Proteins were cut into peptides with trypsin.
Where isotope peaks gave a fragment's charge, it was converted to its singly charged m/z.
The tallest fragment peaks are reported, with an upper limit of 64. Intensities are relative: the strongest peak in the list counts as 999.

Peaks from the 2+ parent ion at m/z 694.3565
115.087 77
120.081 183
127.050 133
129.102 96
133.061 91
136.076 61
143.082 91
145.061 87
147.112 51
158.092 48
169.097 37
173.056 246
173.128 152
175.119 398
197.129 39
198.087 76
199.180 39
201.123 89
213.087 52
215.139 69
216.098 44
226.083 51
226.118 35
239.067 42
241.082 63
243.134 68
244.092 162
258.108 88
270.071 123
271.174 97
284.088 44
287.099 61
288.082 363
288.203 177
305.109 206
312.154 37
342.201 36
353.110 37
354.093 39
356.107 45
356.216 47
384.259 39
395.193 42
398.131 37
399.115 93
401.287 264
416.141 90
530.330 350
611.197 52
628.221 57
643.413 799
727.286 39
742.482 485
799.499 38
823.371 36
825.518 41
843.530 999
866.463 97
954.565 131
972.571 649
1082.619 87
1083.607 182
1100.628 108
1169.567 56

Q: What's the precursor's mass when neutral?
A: It comes to 1386.698 Da, via (m/z − 1.00728) × 2.

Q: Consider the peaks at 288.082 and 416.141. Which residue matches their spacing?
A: Observed 128.059, residue mass 128.059, matched to glutamine (Q).

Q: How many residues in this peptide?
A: A total of 12 residues.

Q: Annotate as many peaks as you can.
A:
843.530,y7
643.413,y5
972.571,y8
742.482,y6
175.119,y1
288.082,b3
530.330,y4
401.287,y3
173.056,b2
1083.607,y9-17
288.203,y2
244.092,int DQ
173.128,int TV-28
954.565,y8-18
270.071,b3-18
1100.628,y9
271.174,y2-17
399.115,b4-17
416.141,b4
201.123,int TV
258.108,int QE
145.061,a2
1082.619,y9-18
215.139,int LE-28
243.134,int LE
628.221,b6-18
158.092,y1-17
356.216,int LEL
216.098,int DQ-28
825.518,y7-18
727.286,b7-18
384.259,y3-17
398.131,b4-18
342.201,int VLE

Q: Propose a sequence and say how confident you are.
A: N[+0.9840]GDQETVLELLR
Match confidence: very strong, 98%

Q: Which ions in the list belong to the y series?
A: y1, y2, y3, y4, y5, y6, y7, y8 and y9.

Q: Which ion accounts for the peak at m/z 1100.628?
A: At m/z 1100.628: y9, corresponding to the last 9 residues (QETVLELLR), charge 1+.

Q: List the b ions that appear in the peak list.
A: b2, b3 and b4.

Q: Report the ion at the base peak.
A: The peak at m/z 843.530 comes from y7, that is, the last 7 residues (TVLELLR), charge 1+.